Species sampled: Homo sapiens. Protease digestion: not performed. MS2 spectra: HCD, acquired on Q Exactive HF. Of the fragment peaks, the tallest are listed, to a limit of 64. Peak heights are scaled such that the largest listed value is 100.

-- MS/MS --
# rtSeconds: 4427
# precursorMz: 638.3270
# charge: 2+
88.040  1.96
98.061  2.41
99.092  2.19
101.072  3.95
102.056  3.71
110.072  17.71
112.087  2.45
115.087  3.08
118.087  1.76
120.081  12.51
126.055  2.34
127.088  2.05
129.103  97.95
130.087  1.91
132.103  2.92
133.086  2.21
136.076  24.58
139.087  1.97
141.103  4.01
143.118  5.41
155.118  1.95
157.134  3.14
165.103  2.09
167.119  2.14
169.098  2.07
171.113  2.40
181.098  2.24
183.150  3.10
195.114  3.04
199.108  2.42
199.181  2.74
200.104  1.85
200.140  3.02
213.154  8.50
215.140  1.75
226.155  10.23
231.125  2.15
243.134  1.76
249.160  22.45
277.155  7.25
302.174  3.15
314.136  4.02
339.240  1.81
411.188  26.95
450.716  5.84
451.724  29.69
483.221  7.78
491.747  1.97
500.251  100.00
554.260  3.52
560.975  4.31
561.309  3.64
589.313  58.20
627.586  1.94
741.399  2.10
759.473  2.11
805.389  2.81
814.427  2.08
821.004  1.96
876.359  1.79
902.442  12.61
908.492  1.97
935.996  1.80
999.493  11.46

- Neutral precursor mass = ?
  (m/z − 1.00728) × 2 = 1274.639 Da.

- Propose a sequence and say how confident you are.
  YLPPTDPRMSV
Estimated confidence: 0.99

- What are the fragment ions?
  - y1, 118.09
- y5, 589.31
- y7, 805.39
- y8, 902.44
- y8++, 451.72
- y9, 999.49
- y9++, 500.25
- b2, 277.16
- a2, 249.16
- PP-CO internal, 167.12
- PT-CO internal, 171.11
- PT-H2O internal, 181.10
- PP internal, 195.11
- PT internal, 199.11
- PTD internal, 314.14
- PPTD internal, 411.19
- imm D, 88.04
- imm R-NH3, 112.09
- imm Y, 136.08

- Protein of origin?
  Matrix metalloproteinase-16 (MMP16, P51512), residues 52 to 62.